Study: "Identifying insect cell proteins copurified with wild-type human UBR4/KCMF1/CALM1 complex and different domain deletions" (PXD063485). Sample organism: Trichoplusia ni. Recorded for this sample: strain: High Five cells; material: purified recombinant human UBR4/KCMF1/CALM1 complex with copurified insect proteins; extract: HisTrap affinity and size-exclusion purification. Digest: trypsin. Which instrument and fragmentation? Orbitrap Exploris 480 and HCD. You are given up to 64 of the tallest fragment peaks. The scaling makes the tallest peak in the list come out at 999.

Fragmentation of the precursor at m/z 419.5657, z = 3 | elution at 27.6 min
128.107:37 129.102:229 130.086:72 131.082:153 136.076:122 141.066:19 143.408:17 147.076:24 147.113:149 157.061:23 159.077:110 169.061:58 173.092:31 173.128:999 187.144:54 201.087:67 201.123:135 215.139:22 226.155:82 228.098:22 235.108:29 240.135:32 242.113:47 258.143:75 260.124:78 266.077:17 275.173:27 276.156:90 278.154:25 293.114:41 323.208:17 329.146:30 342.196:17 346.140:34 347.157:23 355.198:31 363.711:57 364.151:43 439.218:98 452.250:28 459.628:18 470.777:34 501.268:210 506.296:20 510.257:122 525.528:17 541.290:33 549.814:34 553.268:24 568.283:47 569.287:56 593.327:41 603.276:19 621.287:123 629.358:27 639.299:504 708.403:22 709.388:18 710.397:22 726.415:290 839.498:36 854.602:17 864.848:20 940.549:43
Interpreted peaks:
y1: 147.113
y2: 275.173
y4: 501.268
y5: 629.358
y6: 726.415
y6(2+): 363.711
y7: 839.498
y8: 940.549
y8(2+): 470.777
y9(2+): 506.296
y10(2+): 549.814
y11(2+): 593.327
b2: 159.077
y1-H2O: 129.102
y1-NH3: 130.086
y2-NH3: 258.143
y6-H2O: 708.403
y6-NH3: 709.388
y6-NH3(2+): 355.198
b2-H2O: 141.066
b3-H2O: 228.098
a2: 131.082
SAT-H2O internal: 242.113
SAT internal: 260.124
PKP internal: 323.208
SSAT internal: 347.157
PKPE internal: 452.250
Sequence: ASSATLPKPEQK (confidence 0.99)
Mods: none
Elemental formula: C54H93N15O19
Monoisotopic mass: 1255.6772 Da
Mass error: -1.5 ppm
Source protein: Rab5 GDP/GTP exchange factor isoform X1 (LOC113504389, A0A7E5WP38)
Protein positions: 65-76
Protein's organism: Trichoplusia ni
Neutral mass: 1255.675 Da
Stretches of unproven order: P9-E10